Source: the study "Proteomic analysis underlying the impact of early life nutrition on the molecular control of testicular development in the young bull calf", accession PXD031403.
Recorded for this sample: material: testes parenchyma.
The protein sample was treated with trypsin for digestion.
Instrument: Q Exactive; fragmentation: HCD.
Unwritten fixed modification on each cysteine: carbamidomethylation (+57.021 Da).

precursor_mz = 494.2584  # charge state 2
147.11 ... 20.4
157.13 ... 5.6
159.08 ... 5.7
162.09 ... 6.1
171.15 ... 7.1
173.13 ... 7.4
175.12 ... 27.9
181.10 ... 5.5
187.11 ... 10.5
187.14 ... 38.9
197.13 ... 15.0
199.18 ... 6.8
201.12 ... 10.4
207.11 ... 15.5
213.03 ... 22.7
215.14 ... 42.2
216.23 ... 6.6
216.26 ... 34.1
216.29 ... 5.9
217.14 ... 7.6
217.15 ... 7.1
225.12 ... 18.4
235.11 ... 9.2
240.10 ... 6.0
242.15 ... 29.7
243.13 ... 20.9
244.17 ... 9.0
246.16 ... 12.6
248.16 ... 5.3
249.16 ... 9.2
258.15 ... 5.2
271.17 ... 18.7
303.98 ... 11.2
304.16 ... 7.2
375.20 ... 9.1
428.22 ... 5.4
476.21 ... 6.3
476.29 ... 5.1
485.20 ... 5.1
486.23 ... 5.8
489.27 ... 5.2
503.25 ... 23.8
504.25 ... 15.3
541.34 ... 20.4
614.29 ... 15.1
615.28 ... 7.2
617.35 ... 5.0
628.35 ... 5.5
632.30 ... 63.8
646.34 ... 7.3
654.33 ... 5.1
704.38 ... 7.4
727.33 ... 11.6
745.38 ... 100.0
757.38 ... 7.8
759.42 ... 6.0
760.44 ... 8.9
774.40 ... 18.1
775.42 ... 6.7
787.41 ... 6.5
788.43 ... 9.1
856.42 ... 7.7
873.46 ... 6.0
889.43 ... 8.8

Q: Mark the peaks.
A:
  175.12 y1
  215.14 a2
  225.12 b2-H2O
  243.13 b2
  246.16 y2
  375.20 y3
  486.23 y4-NH3
  614.29 y5-H2O
  632.30 y5
  745.38 y6

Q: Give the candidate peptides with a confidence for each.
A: ELLEQEAR - 99%

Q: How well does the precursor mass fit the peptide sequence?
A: The theoretical m/z is 494.2589, which gives an error of -1.0 ppm.